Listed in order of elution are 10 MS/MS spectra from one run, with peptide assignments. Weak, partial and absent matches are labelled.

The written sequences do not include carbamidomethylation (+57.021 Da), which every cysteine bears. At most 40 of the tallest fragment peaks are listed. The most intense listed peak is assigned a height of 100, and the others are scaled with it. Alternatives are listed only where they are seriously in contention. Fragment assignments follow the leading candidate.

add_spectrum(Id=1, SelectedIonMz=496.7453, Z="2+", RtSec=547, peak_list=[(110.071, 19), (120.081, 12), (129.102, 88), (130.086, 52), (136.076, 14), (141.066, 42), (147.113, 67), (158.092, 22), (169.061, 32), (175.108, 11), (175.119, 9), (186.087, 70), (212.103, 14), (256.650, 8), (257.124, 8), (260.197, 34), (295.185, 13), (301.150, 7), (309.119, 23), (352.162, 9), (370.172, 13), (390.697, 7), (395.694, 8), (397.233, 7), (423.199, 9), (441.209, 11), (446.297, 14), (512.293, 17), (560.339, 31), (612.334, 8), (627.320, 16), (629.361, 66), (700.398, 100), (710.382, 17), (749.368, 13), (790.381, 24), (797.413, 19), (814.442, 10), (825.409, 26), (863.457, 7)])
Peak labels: 110.071 -> imm(H), 136.076 -> imm(Y), 158.092 -> y1-NH3+, 175.108 -> a2+, 175.119 -> y1+, 256.650 -> y4++, 395.694 -> y6++, 512.293 -> y4+, 627.320 -> y5+, 790.381 -> y6+
Best match: TTYDHVTR (prob. 0.98)

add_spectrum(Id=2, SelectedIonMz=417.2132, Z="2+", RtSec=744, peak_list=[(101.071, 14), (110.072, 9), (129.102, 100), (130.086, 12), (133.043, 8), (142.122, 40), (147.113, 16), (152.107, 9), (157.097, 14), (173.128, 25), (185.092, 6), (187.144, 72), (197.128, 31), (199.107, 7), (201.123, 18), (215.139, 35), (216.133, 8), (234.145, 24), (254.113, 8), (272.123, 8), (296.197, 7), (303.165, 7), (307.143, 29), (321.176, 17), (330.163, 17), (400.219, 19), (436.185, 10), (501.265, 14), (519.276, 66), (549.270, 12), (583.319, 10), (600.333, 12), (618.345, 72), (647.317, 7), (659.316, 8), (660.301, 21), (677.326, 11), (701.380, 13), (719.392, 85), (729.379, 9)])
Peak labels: 101.071 -> imm(Q), 129.102 -> a2+, 130.086 -> y1-NH3+, 133.043 -> imm(C(cam)), 147.113 -> y1+, 157.097 -> b2+, 307.143 -> y2+, 330.163 -> y5-H2O++, 436.185 -> y3+, 549.270 -> y4+, 659.316 -> y5-H2O+, 660.301 -> y5-NH3+, 677.326 -> y5+
Best match: GVQLECK (prob. 0.99)

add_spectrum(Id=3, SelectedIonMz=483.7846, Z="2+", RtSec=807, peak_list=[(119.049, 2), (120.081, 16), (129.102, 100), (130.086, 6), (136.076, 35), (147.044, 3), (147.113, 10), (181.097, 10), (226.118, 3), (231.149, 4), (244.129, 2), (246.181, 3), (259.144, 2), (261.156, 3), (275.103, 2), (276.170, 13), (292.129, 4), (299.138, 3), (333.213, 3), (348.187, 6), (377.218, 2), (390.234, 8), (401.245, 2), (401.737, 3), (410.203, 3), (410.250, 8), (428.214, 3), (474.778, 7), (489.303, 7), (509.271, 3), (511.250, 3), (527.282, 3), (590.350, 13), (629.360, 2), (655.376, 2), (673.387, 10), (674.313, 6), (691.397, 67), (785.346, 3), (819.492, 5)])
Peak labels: 120.081 -> imm(F), 129.102 -> y1-H2O+, 130.086 -> y1-NH3+, 147.113 -> y1+, 226.118 -> VGS-H2O internal, 244.129 -> VGS internal, 246.181 -> y2+, 259.144 -> b2-NH3+, 276.170 -> b2+, 333.213 -> y3+, 377.218 -> b3+, 390.234 -> y4+, 401.245 -> y8-H2O++, 401.737 -> y8-NH3++, 410.250 -> y8++, 474.778 -> precursor-H2O++, 489.303 -> y5+, 590.350 -> y6+, 673.387 -> y7-H2O+, 691.397 -> y7+, 819.492 -> y8+
Best match: FKTTVGSVK (prob. 0.99)

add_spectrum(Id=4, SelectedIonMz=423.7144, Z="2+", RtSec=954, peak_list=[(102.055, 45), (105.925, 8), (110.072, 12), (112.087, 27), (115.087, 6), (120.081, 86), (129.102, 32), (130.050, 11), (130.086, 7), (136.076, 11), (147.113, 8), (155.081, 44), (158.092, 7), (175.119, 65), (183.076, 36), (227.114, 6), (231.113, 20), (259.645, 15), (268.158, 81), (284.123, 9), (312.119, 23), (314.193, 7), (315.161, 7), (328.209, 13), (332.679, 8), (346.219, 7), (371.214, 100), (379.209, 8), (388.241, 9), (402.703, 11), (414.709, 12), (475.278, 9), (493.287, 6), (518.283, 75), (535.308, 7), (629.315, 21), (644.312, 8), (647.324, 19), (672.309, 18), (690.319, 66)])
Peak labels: 102.055 -> imm(E), 112.087 -> imm(R-NH3), 120.081 -> imm(F), 155.081 -> a2+, 158.092 -> y1-NH3+, 175.119 -> y1+, 183.076 -> b2+, 259.645 -> y4-NH3++, 268.158 -> y4++, 284.123 -> a3+, 312.119 -> b3+, 314.193 -> y2-NH3+, 332.679 -> y5++, 371.214 -> y3-NH3+, 388.241 -> y3+, 414.709 -> precursor-H2O++, 518.283 -> y4-NH3+, 535.308 -> y4+, 644.312 -> a6+, 647.324 -> y5-NH3+, 672.309 -> b6+
Best match: (pyro)-QAEFGRR (prob. 0.95)

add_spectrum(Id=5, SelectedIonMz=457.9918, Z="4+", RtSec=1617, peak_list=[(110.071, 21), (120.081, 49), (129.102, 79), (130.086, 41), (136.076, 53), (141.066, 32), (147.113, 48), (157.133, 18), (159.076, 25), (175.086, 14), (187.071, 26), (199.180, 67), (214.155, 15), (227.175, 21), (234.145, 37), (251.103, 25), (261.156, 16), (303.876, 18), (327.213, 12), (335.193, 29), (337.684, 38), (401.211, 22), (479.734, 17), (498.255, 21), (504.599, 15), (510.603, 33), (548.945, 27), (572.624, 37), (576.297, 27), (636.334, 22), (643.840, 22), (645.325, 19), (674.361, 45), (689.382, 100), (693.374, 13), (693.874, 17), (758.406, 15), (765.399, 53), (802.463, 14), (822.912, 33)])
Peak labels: 120.081 -> imm(F), 129.102 -> y1-H2O+, 130.086 -> y1-NH3+, 136.076 -> imm(Y), 147.113 -> y1+, 157.133 -> a2+, 159.076 -> AD-CO internal, 187.071 -> AD internal, 234.145 -> y2+, 335.193 -> y3+, 498.255 -> y4+, 510.603 -> y13+++, 548.945 -> y14+++, 572.624 -> y15+++, 643.840 -> y10++, 645.325 -> y5+, 693.374 -> y11++, 693.874 -> y11++ M+1, 758.406 -> y6+, 765.399 -> y13++, 822.912 -> y14++
Best match: IADGSVKREDIFYTSK (prob. 0.99)

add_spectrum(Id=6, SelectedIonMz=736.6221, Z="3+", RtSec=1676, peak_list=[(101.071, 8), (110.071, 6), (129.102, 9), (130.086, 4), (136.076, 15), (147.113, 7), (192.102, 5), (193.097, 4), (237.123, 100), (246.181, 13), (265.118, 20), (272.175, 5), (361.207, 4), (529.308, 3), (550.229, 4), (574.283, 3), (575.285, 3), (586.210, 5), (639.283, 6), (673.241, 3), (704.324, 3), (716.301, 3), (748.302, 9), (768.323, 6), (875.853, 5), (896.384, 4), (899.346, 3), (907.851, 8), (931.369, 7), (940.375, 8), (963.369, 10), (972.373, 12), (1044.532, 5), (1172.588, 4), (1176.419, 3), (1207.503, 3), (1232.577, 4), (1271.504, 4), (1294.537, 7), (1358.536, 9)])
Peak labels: 101.071 -> imm(Q), 110.071 -> imm(H), 129.102 -> y1-H2O+, 130.086 -> y1-NH3+, 136.076 -> imm(Y), 147.113 -> y1+, 237.123 -> a2+, 246.181 -> y2+, 265.118 -> b2+, 361.207 -> y3+, 575.285 -> y5-CH4SO+, 639.283 -> y5+, 704.324 -> y6-CH4SO+, 716.301 -> y12-CH4SO++, 748.302 -> y12++, 768.323 -> y6+, 875.853 -> y15-CH4SO++, 896.384 -> y7+, 899.346 -> y15-NH3++, 907.851 -> y15++, 940.375 -> y16-CH4SO++, 963.369 -> y16-H2O++, 972.373 -> y16++, 1207.503 -> y10-CH4SO+, 1271.504 -> y10+, 1294.537 -> y11-CH4SO+, 1358.536 -> y11+
Best match: TYEGMMHSSCQQEMM(ox)DVK (prob. 0.50) / TYEGMMHSSCQQEM(ox)MDVK (prob. 0.45)
Same sequence; the site is what is uncertain.

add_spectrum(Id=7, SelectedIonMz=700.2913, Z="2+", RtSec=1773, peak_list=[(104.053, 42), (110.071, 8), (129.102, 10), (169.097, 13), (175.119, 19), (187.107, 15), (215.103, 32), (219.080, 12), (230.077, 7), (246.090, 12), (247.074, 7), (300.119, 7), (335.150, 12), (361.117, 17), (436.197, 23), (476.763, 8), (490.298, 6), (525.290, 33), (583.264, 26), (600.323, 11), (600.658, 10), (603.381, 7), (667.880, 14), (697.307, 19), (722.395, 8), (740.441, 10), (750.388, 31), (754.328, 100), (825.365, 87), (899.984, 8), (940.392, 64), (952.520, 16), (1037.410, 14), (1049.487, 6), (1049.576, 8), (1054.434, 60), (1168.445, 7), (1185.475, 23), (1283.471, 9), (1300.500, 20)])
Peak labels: 104.053 -> imm(M), 175.119 -> y1+, 187.107 -> a2+, 215.103 -> b2+, 219.080 -> DM-CO internal, 230.077 -> ND internal, 246.090 -> MN internal, 247.074 -> DM internal, 335.150 -> y2+, 361.117 -> DMN internal, 436.197 -> y3+, 583.264 -> y4+, 697.307 -> y5+, 754.328 -> y6+, 825.365 -> y7+, 940.392 -> y8+, 1037.410 -> y9-NH3+, 1054.434 -> y9+, 1168.445 -> y10-NH3+, 1185.475 -> y10+, 1283.471 -> y11-NH3+, 1300.500 -> y11+
Best match: VDMNDAGNFTCR (prob. 0.99)

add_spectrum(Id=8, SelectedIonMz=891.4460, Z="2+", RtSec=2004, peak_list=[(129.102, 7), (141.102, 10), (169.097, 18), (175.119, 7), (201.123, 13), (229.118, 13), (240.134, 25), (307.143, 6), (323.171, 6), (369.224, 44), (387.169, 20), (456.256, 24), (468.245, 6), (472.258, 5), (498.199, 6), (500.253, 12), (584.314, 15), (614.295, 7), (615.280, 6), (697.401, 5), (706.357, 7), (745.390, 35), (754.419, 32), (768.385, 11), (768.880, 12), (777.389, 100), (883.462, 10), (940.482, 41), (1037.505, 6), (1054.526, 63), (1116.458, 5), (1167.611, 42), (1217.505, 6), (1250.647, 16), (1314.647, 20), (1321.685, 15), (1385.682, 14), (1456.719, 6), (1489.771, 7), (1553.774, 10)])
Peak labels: 141.102 -> PA-CO internal, 169.097 -> PA internal, 175.119 -> y1+, 201.123 -> a2+, 229.118 -> b2+, 240.134 -> PAA internal, 369.224 -> y3+, 387.169 -> PAAM(ox) internal, 456.256 -> y4+, 468.245 -> b5+, 500.253 -> PAAM(ox)L internal, 584.314 -> y5+, 614.295 -> PAAM(ox)LN internal, 615.280 -> b6+, 697.401 -> y6+, 745.390 -> y15-CH4SO++, 754.419 -> y7+, 768.385 -> y15-H2O++, 768.880 -> y15-NH3++, 777.389 -> y15++, 883.462 -> y8+, 940.482 -> y9+, 1037.505 -> y10-NH3+, 1054.526 -> y10+, 1167.611 -> y11+, 1250.647 -> y12-CH4SO+, 1314.647 -> y12+, 1321.685 -> y13-CH4SO+, 1385.682 -> y13+, 1456.719 -> y14+, 1489.771 -> y15-CH4SO+, 1553.774 -> y15+
Best match: VEPAAM(ox)LNGEGLQSPPR (prob. 0.99)

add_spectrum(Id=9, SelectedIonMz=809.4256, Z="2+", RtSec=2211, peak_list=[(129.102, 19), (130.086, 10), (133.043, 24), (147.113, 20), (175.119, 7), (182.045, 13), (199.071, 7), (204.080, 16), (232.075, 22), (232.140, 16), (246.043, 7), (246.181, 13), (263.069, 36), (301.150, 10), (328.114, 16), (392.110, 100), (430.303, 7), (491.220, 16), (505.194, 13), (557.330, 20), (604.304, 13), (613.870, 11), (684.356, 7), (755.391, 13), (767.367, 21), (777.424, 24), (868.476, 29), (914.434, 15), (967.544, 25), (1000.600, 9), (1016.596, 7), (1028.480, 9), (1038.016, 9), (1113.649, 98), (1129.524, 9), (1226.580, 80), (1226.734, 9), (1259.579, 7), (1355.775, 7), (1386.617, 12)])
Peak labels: 129.102 -> y1-H2O+, 130.086 -> y1-NH3+, 147.113 -> y1+, 199.071 -> b2-CH4SO+, 246.181 -> y2+, 263.069 -> b2+, 328.114 -> b3-CH4SO+, 392.110 -> b3+, 430.303 -> y4+, 505.194 -> b4+, 557.330 -> y10++, 613.870 -> y11++, 684.356 -> PTEKEV internal, 777.424 -> precursor-CH4SO++, 1016.596 -> y9+, 1113.649 -> y10+, 1226.734 -> y11+, 1259.579 -> b11+, 1355.775 -> y12+
Best match: DM(ox)ELPTEKEVALVK (prob. 0.99)

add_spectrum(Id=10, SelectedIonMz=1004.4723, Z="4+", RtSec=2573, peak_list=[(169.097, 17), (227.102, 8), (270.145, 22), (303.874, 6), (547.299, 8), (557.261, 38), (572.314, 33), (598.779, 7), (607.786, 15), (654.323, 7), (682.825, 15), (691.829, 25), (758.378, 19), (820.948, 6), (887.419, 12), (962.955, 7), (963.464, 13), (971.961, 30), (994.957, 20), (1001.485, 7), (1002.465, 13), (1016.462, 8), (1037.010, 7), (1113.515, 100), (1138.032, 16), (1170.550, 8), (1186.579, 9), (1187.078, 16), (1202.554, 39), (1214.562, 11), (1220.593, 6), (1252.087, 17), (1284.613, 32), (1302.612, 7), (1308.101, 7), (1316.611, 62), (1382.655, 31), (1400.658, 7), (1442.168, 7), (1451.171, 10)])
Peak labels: 169.097 -> PA internal, 227.102 -> PE internal, 270.145 -> PAT internal, 547.299 -> b4+, 557.261 -> y10++, 572.314 -> y5+, 598.779 -> y11-H2O++, 607.786 -> y11++, 682.825 -> y13-H2O++, 691.829 -> y13++, 758.378 -> y7+, 887.419 -> y8+, 963.464 -> b16++, 1001.485 -> b8+, 1016.462 -> y9+, 1037.010 -> b17++, 1113.515 -> y10+, 1138.032 -> b19++, 1202.554 -> b20++, 1214.562 -> y11+, 1252.087 -> b21++, 1308.101 -> b22-NH3++, 1316.611 -> b22++, 1382.655 -> y13+, 1400.658 -> b24++, 1442.168 -> b25-H2O++, 1451.171 -> b25++
Best match: RYVQPPEMIGPM(ox)RPEQFSDEVEPATPEEGEPATQR isolated at M+1 (prob. 0.90)

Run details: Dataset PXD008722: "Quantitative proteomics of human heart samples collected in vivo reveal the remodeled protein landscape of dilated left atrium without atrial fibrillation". The sample originates from Homo sapiens. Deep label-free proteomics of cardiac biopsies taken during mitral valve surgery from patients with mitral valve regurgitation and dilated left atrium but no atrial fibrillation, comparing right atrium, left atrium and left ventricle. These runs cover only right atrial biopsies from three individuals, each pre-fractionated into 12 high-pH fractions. Experimental condition: material: right atrium biopsy; clinical group: mitral valve regurgitation; fraction: 1. Digestion protease: trypsin. Setup: Q Exactive, HCD.